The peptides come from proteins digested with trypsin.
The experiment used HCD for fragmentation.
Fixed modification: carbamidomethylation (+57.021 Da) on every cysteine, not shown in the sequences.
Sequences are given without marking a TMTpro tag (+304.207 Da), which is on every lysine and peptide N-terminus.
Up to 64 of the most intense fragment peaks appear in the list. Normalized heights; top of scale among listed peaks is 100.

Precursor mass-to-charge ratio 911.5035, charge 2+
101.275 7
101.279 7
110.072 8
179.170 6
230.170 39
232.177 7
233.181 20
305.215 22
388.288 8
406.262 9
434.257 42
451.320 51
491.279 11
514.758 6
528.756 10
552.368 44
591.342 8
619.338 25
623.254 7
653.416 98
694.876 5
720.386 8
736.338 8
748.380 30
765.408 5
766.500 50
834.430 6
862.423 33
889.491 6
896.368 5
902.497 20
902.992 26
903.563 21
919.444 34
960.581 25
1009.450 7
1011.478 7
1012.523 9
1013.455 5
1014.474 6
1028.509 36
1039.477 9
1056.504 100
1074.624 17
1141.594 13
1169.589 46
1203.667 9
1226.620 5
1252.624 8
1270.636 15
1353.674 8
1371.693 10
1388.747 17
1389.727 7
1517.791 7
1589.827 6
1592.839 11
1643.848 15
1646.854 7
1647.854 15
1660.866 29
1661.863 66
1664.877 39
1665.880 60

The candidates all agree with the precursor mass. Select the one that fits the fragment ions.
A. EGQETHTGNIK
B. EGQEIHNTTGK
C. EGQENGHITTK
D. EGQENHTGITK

C; EGQENGHITTK. Matching the b and y ions to the spectrum gives 10 for A, 10 for B, 21 for C and 14 for D.

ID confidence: 99%
Assigned peaks:
y1+ 451.320
y2+ 552.368
y3+ 653.416
y4+ 766.500
y5+ 903.563
y6+ 960.581
y7+ 1074.624
y8+ 1203.667
y10+ 1388.747
y10++ 694.876
b1+ 434.257
b2+ 491.279
b3+ 619.338
b4+ 748.380
b5+ 862.423
b6+ 919.444
b7+ 1056.504
b7++ 528.756
b8+ 1169.589
b9+ 1270.636
b10+ 1371.693
b7-NH3+ 1039.477
b9-H2O+ 1252.624
b10-H2O+ 1353.674
a1+ 406.262
a3+ 591.342
a4+ 720.386
a5+ 834.430
a7+ 1028.509
a8+ 1141.594
prec-H2O++ 902.497
prec-NH3++ 902.992
imm(H) 110.072
whole tag 305.215